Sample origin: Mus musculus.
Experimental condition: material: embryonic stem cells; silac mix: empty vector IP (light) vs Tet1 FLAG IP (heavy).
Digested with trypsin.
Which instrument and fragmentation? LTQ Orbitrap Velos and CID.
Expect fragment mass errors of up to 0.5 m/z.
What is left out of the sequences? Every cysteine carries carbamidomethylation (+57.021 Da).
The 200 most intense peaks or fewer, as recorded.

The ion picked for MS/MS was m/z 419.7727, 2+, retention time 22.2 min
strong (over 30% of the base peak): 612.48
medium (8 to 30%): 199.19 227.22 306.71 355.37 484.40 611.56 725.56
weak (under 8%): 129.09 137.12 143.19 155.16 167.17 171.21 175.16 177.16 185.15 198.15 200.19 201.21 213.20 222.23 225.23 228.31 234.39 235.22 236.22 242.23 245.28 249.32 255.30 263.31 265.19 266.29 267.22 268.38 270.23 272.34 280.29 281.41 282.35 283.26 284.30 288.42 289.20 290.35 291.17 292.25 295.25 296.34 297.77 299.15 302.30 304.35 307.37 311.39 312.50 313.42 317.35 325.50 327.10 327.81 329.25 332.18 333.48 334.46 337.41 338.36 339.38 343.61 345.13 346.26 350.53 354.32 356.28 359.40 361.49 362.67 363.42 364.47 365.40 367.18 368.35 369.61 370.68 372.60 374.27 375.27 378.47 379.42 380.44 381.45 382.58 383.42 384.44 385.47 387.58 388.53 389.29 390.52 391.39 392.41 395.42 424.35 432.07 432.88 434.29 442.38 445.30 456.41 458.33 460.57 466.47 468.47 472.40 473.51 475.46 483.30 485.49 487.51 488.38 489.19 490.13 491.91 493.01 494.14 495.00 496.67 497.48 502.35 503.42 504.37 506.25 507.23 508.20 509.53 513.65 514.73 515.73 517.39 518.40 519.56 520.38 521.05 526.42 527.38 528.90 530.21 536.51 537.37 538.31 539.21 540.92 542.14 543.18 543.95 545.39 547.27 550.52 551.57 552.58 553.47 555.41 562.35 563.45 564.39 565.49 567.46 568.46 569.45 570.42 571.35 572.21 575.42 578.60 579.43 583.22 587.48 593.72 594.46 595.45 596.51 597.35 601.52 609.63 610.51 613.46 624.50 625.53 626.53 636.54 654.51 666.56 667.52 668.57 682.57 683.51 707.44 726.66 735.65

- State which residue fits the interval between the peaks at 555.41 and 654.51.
  The peaks are 99.10 apart, matching valine (V) with residue mass 99.07.

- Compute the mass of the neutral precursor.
  Neutral mass = 2 × (m/z − 1.00728) = 837.531 Da.

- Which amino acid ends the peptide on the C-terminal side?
  Arginine, written R.

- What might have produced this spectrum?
  LIQSIVR[Label:13C(6)15N(4)]
Posterior probability: 99%
Could also be: none

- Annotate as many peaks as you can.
  185.15 y1+; 284.30 y2+; 484.40 y4+; 612.48 y5+; 306.71 y5++; 725.56 y6+; 363.42 y6++; 227.22 b2+; 355.37 b3+; 555.41 b5+; 654.51 b6+; 594.46 y5-H2O+; 297.77 y5-H2O++; 537.37 b5-H2O+; 199.19 a2+; 356.28 b3+ iso1; 485.49 y4+ iso1; 538.31 b5-H2O+ iso1; 613.46 y5+ iso1; 726.66 y6+ iso1

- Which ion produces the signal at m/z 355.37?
  m/z 355.37 is identified as b3+, representing the first 3 residues (LIQ), charge 1+.

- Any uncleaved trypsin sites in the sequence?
  The peptide contains none.

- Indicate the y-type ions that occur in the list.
  y1, y2, y4, y5 and y6.

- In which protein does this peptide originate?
  Paired amphipathic helix protein Sin3a (Sin3a, Q60520), residues 1001 to 1007.